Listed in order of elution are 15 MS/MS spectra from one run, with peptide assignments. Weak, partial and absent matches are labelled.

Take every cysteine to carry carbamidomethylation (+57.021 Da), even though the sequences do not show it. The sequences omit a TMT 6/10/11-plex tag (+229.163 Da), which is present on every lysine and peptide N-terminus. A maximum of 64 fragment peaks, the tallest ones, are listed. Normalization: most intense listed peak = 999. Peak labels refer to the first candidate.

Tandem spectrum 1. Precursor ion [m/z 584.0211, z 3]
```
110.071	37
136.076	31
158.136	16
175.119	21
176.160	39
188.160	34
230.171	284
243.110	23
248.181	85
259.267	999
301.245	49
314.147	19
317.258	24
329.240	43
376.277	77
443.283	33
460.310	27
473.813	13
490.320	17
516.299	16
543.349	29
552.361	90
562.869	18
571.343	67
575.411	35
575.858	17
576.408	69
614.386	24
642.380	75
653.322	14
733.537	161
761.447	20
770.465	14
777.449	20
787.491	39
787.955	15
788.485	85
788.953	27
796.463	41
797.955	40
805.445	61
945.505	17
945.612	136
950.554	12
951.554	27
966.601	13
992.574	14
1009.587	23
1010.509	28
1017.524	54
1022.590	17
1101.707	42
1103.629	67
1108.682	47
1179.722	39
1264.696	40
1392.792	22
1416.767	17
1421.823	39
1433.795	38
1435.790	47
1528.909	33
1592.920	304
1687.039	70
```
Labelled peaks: 376.28 y1 +K; 733.54 y2 +K; 945.61 y4 +PN[Deamidated]; 1108.68 y5 +Y; 1179.72 y6 +A; 1421.82 y8 +NQ; 329.24 b1 +V; 443.28 b2 +N; 571.34 b3 +Q; 642.38 b4 +A; 805.45 b5 +Y; 1017.52 b7 +PN[Deamidated]; 301.25 a1; 543.35 a3; 614.39 a4; 777.45 a5; 314.15 int NQA; 136.08 Imm-Y; 230.17 whole tag
Assignment: VNQAYPN[Deamidated]KK, probability 99%
Formula: C71[13C]12H135N16[15N]3O21
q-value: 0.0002
Residues the ladder does not order: P6-N7

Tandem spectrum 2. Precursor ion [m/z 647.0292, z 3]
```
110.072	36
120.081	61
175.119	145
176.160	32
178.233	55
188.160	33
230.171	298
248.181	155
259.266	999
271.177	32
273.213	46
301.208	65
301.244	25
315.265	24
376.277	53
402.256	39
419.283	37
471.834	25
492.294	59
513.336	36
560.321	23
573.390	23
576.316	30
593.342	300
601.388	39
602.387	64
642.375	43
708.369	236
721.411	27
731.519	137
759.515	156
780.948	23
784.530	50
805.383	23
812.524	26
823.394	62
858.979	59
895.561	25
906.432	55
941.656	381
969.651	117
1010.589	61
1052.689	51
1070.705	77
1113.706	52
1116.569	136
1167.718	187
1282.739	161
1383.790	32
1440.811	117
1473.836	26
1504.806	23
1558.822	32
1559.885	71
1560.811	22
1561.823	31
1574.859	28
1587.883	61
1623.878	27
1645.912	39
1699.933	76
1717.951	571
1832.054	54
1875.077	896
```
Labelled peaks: 175.12 y1 +R; 492.29 y4 +GFI; 593.34 y5 +T; 708.37 y6 +D; 823.39 y7 +N[Deamidated]; 301.21 b1 +A; 402.26 b2 +T; 759.52 b3 +K; 969.65 b5 +PI; 1504.81 b10; 271.18 y2-NH3; 576.32 y5-NH3; 805.38 y7-H2O; 906.43 y8-CH4SO; 1116.57 y10-CH4SO; 1473.84 y11-CH4SO; 1052.69 b6-CH4SO; 1167.72 b7-CH4SO; 1282.74 b8-CH4SO; 1383.79 b9-CH4SO; 1440.81 b10-CH4SO; 1587.88 b11-CH4SO; 273.21 a1; 731.52 a3; 941.66 a5; 120.08 Imm-F; 230.17 whole tag
Assignment: ATKPIM[Oxidation]N[Deamidated]DTGFIR, probability 99%
Formula: C80[13C]8H145N19[15N]2O25S
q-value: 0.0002
Residues the ladder does not order: P4-I5, F11-I12

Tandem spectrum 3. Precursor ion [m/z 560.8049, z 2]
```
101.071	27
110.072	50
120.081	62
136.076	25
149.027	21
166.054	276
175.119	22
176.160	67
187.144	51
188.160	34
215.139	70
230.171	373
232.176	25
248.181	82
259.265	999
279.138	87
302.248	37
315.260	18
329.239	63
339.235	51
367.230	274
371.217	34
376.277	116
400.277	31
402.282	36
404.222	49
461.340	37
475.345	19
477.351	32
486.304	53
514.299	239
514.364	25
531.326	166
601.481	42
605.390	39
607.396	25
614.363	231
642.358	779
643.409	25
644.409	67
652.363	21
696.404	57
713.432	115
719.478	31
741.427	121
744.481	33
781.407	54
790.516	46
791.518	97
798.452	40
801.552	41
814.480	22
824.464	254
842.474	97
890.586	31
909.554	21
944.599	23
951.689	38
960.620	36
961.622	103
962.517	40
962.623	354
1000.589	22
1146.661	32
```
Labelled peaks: 166.05 y1 +M[Oxidation]; 279.14 y2 +L; 367.23 b1 +H; 514.30 b2 +F; 642.36 b3 +Q; 741.43 b4 +V; 371.22 b4^2+; 842.47 b5 +T; 215.14 y2-CH4SO; 824.46 b5-H2O; 339.24 a1; 486.30 a2; 614.36 a3; 713.43 a4; 814.48 a5; 101.07 Imm-Q; 110.07 Imm-H; 120.08 Imm-F; 230.17 whole tag
Assignment: HFQVTLM[Oxidation], probability 99%
Formula: C48[13C]4H82N11[15N]O13S
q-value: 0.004
Residues the ladder does not order: none

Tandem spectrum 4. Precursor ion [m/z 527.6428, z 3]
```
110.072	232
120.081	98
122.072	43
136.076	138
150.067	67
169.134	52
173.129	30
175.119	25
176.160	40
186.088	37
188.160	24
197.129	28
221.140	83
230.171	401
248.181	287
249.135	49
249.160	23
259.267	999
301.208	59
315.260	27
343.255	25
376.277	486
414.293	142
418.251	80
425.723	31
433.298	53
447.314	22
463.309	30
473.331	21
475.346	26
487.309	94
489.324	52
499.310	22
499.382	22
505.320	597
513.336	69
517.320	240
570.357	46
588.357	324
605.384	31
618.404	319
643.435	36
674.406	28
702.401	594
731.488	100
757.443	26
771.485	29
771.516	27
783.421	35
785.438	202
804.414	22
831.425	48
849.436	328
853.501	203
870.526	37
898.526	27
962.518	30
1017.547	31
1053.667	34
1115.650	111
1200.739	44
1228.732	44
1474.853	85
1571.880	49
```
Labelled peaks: 376.28 y1 +K; 505.32 y2 +E; 618.40 y3 +I; 731.49 y4 +L; 418.25 b2 +ST; 517.32 b3 +V; 588.36 b4 +A; 702.40 b5 +N; 849.44 b6 +M[Oxidation]; 962.52 b7 +L; 487.31 y2-H2O; 499.31 b3-H2O; 785.44 b6-CH4SO; 831.43 b6-H2O; 898.53 b7-CH4SO; 489.32 a3; 674.41 a5; 186.09 int AN; 230.17 whole tag
Assignment: STVANM[Oxidation]LIEK selected as M+1, probability 99%
Formula: C63[13C]8H124N14[15N]2O21S
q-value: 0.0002
Residues the ladder does not order: S1-T2

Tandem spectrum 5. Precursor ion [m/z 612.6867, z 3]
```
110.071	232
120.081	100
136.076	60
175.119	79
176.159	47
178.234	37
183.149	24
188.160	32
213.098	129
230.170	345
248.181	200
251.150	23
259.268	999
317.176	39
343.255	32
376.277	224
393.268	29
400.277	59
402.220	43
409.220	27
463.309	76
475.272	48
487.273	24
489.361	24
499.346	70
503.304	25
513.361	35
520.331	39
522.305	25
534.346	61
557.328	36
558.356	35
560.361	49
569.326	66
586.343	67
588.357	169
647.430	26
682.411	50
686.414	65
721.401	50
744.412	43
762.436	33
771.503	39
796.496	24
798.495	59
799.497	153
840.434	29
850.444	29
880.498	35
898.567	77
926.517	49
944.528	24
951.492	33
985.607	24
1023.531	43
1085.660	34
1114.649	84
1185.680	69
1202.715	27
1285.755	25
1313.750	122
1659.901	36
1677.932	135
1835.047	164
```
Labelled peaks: 175.12 y1 +R; 409.22 y3 +SF; 522.31 y4 +L; 721.40 y6 +AQ; 850.44 y7 +E; 951.49 y8 +T; 557.33 b8^2+; 317.18 y5-NH3^2+; 569.33 b3-NH3; 682.41 b4-NH3; 558.36 a3; 120.08 Imm-F; 230.17 whole tag
Assignment: AREILATEAQLSFR selected as M+2, probability 90%
Formula: C78[13C]4H137N22[15N]O24
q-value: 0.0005
Residues the ladder does not order: A1-A6, A9-Q10, S12-F13

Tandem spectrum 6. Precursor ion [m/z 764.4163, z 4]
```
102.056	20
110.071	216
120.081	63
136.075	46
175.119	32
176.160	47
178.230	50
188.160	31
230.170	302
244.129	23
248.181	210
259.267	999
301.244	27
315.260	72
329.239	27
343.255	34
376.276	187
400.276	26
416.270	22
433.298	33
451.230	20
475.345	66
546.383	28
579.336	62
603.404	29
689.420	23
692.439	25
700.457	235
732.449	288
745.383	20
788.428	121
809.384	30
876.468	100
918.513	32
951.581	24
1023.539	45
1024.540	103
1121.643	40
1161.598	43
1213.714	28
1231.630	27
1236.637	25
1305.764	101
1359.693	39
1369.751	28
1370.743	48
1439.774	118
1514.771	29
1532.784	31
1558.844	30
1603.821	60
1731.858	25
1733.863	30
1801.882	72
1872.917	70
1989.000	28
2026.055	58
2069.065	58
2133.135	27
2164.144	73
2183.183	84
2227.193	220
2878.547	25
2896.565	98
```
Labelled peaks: 376.28 y1 +K; 475.35 y2 +V; 603.40 y3 +Q; 700.46 y4 +P; 329.24 b1 +V; 416.27 b2 +S; 579.34 b3 +Y; 876.47 b6 +PAE; 1023.54 b7 +F; 1231.63 b9 +HA; 1359.69 b10 +Q; 1731.86 b14; 1989.00 b17 +SAV; 1872.92 b16-NH3; 301.24 a1; 244.13 int TAA; 102.06 Imm-E; 110.07 Imm-H; 120.08 Imm-F; 136.08 Imm-Y; 230.17 whole tag; 1024.54 b7 isotope
Assignment: VSYPAEFHAQTAAESAVILHPQVK selected as M+3, probability 85%
Formula: C134[13C]8H221N33[15N]2O39
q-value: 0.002
Residues the ladder does not order: P4-E6, H8-A9, T11-E14, S15-V17, I18-H20

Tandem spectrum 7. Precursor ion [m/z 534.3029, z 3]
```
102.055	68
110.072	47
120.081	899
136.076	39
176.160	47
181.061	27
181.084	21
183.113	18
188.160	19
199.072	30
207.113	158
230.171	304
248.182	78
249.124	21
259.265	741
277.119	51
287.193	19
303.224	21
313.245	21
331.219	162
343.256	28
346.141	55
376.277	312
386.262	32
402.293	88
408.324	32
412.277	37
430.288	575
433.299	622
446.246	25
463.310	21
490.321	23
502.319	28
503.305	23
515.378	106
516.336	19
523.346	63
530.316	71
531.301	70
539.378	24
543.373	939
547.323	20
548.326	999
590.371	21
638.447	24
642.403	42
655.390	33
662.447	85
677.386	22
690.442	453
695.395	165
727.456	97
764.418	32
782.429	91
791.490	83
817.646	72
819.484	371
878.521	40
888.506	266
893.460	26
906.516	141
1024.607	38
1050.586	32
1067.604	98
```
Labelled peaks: 376.28 y1 +K; 433.30 y2 +G; 548.33 y3 +N[Deamidated]; 695.40 y4 +F; 782.43 y5 +S; 331.22 b1 +T; 430.29 b2 +V; 543.37 b3 +I; 690.44 b4 +F; 819.48 b5 +E; 906.52 b6 +S; 530.32 y3-H2O; 531.30 y3-NH3; 677.39 y4-H2O; 764.42 y5-H2O; 893.46 y6-H2O; 412.28 b2-H2O; 888.51 b6-H2O; 303.22 a1; 402.29 a2; 515.38 a3; 662.45 a4; 791.49 a5; 878.52 a6; 249.12 int FE-CO; 277.12 int FE; 102.06 Imm-E; 120.08 Imm-F; 230.17 whole tag
Assignment: TVIFESFN[Deamidated]GK, probability 99%
Formula: C69[13C]8H119N13[15N]2O21
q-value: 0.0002
Residues the ladder does not order: none

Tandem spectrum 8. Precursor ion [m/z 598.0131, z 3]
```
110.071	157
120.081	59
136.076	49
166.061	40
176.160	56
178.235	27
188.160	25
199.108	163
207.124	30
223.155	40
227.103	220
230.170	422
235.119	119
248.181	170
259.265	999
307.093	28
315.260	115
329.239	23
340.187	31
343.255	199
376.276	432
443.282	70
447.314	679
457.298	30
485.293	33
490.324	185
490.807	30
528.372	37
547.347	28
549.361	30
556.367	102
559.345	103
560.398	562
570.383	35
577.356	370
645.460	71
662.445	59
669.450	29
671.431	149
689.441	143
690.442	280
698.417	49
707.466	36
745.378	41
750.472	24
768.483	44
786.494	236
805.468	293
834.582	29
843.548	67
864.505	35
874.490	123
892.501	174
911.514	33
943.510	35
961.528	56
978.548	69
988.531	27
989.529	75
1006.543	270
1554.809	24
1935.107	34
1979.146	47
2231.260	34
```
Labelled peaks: 376.28 y1 +K; 447.31 y2 +A; 560.40 y3 +L; 689.44 y4 +E; 786.49 y5 +P; 343.26 b1 +I; 490.32 b2 +F; 577.36 b3 +S; 690.44 b4 +L; 805.47 b5 +N[Deamidated]; 892.50 b6 +S; 1006.54 b7 +N; 671.43 y4-H2O; 768.48 y5-H2O; 559.35 b3-H2O; 874.49 b6-H2O; 988.53 b7-H2O; 315.26 a1; 549.36 a3; 662.45 a4; 864.51 a6; 978.55 a7; 199.11 int PE-CO; 227.10 int PE; 340.19 int PEL; 120.08 Imm-F; 230.17 whole tag
Assignment: IFSLN[Deamidated]SNPELAK, probability 99%
Formula: C76[13C]8H136N16[15N]2O24
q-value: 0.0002
Residues the ladder does not order: none

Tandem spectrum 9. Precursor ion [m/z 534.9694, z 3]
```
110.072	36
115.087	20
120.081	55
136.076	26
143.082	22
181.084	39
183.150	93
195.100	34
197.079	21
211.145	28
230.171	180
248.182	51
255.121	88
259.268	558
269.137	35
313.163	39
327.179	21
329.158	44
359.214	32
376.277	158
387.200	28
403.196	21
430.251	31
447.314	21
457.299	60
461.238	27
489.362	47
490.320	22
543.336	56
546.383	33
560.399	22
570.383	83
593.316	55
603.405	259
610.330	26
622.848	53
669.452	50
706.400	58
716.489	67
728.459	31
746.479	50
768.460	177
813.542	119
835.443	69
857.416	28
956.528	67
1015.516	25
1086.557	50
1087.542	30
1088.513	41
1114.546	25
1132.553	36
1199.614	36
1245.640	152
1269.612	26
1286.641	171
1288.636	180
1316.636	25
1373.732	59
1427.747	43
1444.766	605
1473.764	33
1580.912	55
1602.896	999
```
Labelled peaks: 376.28 y1 +K; 489.36 y2 +L; 560.40 y3 +A; 746.48 y4 +W; 622.85 y8^2+; 359.21 b1 +E; 430.25 b2 +A; 543.34 b3 +L; 706.40 b4 +Y; 1114.55 b7 +E[Cation:Na]WA; 1602.90 parent; 136.08 Imm-Y; 230.17 whole tag
Assignment: EALYEWALK with a sodium ion in place of a proton (+21.982 Da); the site is not settled, probability 40%

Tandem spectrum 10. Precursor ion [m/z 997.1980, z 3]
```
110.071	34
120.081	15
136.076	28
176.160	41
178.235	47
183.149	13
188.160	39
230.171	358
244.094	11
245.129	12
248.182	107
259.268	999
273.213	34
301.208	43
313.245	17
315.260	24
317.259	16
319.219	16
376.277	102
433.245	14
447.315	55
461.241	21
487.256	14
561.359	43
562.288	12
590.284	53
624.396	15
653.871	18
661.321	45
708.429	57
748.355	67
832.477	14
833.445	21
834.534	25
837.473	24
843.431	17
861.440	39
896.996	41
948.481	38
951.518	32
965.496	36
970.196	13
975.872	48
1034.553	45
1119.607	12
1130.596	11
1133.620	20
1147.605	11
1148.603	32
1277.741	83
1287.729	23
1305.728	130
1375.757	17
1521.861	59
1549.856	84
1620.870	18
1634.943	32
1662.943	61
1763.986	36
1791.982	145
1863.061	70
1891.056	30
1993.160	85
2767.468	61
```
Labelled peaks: 376.28 y1 +K; 447.32 y2 +A; 561.36 y3 +N; 708.43 y4 +F; 837.47 y5 +E; 951.52 y6 +N; 301.21 b1 +A; 461.24 b2 +C; 590.28 b3 +E; 661.32 b4 +A; 748.36 b5 +S; 861.44 b6 +L; 948.48 b7 +S; 1305.73 b8 +K; 1549.86 b10 +PF; 1662.94 b11 +L; 1791.98 b12 +E; 1891.06 b13 +V; 1034.55 y7-CH4SO; 1133.62 y8-CH4SO; 1375.76 y10-CH4SO; 843.43 b6-H2O; 1287.73 b8-H2O; 273.21 a1; 433.25 a2; 562.29 a3; 833.45 a6; 1277.74 a8; 1521.86 a10; 1634.94 a11; 1763.99 a12; 1863.06 a13; 487.26 int PFLE; 120.08 Imm-F; 230.17 whole tag
Assignment: ACEASLSKPFLEVM[Oxidation]NEFNAK selected as M+1, probability 99%
Formula: C124[13C]12H217N28[15N]3O39S2
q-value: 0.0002
Residues the ladder does not order: P9-F10

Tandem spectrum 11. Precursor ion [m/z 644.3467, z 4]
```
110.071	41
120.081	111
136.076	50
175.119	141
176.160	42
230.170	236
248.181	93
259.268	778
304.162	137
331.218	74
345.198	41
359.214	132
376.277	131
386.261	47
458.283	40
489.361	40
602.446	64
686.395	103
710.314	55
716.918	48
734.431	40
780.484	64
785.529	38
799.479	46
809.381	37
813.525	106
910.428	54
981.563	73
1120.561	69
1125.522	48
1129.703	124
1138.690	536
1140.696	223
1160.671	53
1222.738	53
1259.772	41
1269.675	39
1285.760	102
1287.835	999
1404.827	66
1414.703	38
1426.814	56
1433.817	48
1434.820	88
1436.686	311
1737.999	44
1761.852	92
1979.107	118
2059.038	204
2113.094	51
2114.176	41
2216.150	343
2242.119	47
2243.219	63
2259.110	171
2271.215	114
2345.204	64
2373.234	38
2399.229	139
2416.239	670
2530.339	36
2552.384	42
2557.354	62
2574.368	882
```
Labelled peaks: 175.12 y1 +R; 304.16 y2 +E; 710.31 y5 +NYE; 809.38 y6 +V; 910.43 y7 +T; 1120.56 y9 +PL; 1414.70 y11 +FF; 1761.85 y14 +PLD[Cation:Na]; 2216.15 y16 +PK; 359.21 b1 +E; 813.53 b3 +PK; 1160.67 b6 +PLD[Cation:Na]; 1979.11 b13; 2271.22 b15 +YE; 331.22 a1; 785.53 a3; 2243.22 a15; 2574.37 parent; 120.08 Imm-F; 136.08 Imm-Y; 230.17 whole tag
Assignment: EPKPLDFFPLTVNYEER with a sodium ion in place of a proton (+21.982 Da) (unlocalised), probability 90%

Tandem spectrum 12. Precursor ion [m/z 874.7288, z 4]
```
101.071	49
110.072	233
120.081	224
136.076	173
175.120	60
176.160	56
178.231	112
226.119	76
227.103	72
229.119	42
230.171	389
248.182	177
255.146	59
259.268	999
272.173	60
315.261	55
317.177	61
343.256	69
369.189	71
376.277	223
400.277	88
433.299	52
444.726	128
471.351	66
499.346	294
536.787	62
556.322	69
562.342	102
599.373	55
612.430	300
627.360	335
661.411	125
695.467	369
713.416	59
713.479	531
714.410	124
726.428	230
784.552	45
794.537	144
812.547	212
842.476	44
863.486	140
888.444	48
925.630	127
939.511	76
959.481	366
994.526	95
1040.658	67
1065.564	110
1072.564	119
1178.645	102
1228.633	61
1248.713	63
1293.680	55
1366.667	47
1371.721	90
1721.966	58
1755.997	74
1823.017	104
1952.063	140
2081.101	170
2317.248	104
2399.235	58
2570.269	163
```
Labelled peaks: 175.12 y1 +R; 272.17 y2 +P; 556.32 y5 +AVN; 627.36 y6 +A; 726.43 y7 +V; 863.49 y8 +H; 994.53 y9 +M; 1065.56 y10 +A; 1178.65 y11 +I; 1293.68 y12 +D; 1721.97 y14 +AK; 1823.02 y15 +T; 1952.06 y16 +E; 2081.10 y17 +E; 2570.27 y22; 343.26 b1 +I; 400.28 b2 +G; 499.35 b3 +V; 612.43 b4 +L; 713.48 b5 +T; 812.55 b6 +V; 925.63 b7 +L; 1040.66 b8 +N[Deamidated]; 2317.25 b18; 255.15 y2-NH3; 369.19 y3-NH3; 695.47 b5-H2O; 794.54 b6-H2O; 315.26 a1; 471.35 a3; 784.55 a6; 229.12 int LN[Deamidated]; 110.07 Imm-H; 230.17 whole tag
Assignment: IGVLTVLN[Deamidated]GTTDEETAKDIAMHVAAVNPR selected as M+1, probability 90%
Formula: C146[13C]8H258N38[15N]2O49S
Residues the ladder does not order: G9-D12, A16-K17, A25-N27

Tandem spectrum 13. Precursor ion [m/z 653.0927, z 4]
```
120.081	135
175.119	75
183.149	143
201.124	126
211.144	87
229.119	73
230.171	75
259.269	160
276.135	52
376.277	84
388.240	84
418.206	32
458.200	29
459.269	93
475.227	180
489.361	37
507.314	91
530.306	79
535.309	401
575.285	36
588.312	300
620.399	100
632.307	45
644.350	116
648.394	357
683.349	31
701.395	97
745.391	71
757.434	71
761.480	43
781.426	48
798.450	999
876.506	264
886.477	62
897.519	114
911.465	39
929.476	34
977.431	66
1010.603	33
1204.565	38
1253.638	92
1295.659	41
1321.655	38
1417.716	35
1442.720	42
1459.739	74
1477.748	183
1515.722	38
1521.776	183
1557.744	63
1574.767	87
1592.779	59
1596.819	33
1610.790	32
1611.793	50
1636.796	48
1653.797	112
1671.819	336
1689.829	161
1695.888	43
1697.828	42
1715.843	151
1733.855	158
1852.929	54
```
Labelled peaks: 175.12 y1 +R; 459.27 y5; 530.31 y6 +A; 644.35 y7 +N; 757.43 y8 +I; 683.35 y13^2+; 1521.78 y15 +GV; 1636.80 y16 +D; 1733.86 y17 +P; 388.24 b2 +GT; 535.31 b3 +F; 648.39 b4 +I; 761.48 b5 +I; 876.51 b6 +D; 1852.93 b15; 1715.84 y17-H2O; 507.31 a3; 620.40 a4; 120.08 Imm-F; 230.17 whole tag
Assignment: GTFIIDPDGVIQTVEINAGGIGR with a calcium ion in place of two protons (+37.947 Da) (unlocalised), probability 90%

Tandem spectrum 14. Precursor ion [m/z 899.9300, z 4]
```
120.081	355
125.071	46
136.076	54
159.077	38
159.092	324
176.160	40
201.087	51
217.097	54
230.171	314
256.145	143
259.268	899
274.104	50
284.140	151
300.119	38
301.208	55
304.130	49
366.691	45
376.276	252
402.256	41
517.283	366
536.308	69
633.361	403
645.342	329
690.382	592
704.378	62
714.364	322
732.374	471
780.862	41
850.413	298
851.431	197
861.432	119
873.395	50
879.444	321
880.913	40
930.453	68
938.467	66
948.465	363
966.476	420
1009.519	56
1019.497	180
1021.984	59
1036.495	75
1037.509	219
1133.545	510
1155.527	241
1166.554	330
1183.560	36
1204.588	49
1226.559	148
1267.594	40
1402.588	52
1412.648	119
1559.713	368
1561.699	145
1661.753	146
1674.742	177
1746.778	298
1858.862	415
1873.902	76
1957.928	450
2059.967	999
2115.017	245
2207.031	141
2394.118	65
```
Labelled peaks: 376.28 y1 +K; 536.31 y2 +C; 633.36 y3 +P; 690.38 y4 +G; 850.41 y5 +C; 1036.50 y6 +W; 1133.55 y7 +P; 1204.59 y8 +A; 1674.74 y11 +D[Cation:Na]FW; 873.40 y12^2+ +A; 1858.86 y13 +L; 1957.93 y14 +V; 301.21 b1 +A; 402.26 b2 +T; 517.28 b3 +D; 645.34 b4 +Q; 732.37 b5 +S; 879.44 b6 +F; 966.48 b7 +S; 1037.51 b8 +A; 1166.55 b9 +E; 1267.59 b10 +T; 2059.97 b18; 2207.03 b19 +F; 714.36 b5-H2O; 861.43 b6-H2O; 948.47 b7-H2O; 1019.50 b8-H2O; 704.38 a5; 1009.52 a8; 159.08 int SA; 201.09 int AE; 256.15 int PW-CO; 274.10 int SEG; 284.14 int PW; 120.08 Imm-F; 159.09 Imm-W; 230.17 whole tag
Assignment: ATDQSFSAETSEGVVLADFWAPWCGPCK with a sodium ion in place of a proton (+21.982 Da); the site is not settled, probability 90%

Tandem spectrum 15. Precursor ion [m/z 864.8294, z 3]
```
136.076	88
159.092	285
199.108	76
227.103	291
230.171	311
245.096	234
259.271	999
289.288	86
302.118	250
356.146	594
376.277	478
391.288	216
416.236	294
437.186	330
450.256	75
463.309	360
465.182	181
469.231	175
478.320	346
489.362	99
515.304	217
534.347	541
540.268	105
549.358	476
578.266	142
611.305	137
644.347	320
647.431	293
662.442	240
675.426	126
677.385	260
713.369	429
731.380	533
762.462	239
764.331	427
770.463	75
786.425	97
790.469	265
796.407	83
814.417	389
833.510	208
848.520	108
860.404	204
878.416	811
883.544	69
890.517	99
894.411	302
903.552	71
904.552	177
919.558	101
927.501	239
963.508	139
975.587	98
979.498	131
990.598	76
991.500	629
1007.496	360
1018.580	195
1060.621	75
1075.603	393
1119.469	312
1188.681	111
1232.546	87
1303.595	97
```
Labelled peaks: 376.28 y1 +K; 489.36 y2 +I; 675.43 y4 +GE; 762.46 y5 +S; 890.52 y6 +Q; 1060.62 y8 +GI; 450.26 b2 +GY; 677.39 b4 +LN; 790.47 b5 +I; 903.55 b6 +L; 1018.58 b7 +D; 1075.60 b8 +G; 1188.68 b9 +I; 136.08 Imm-Y; 230.17 whole tag; 904.55 b6 isotope
Assignment: GYLNILDGILTEGIQSGEIK selected as M+1, probability 50% / GYLNILDGILTEGIQSGELK selected as M+1, probability 50%
Leucine and isoleucine cannot be told apart here.

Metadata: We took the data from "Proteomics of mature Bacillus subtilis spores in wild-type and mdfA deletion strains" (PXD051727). Sample origin: Bacillus subtilis PY79. Digestion: trypsin. For these measurements the instrument was Orbitrap Fusion.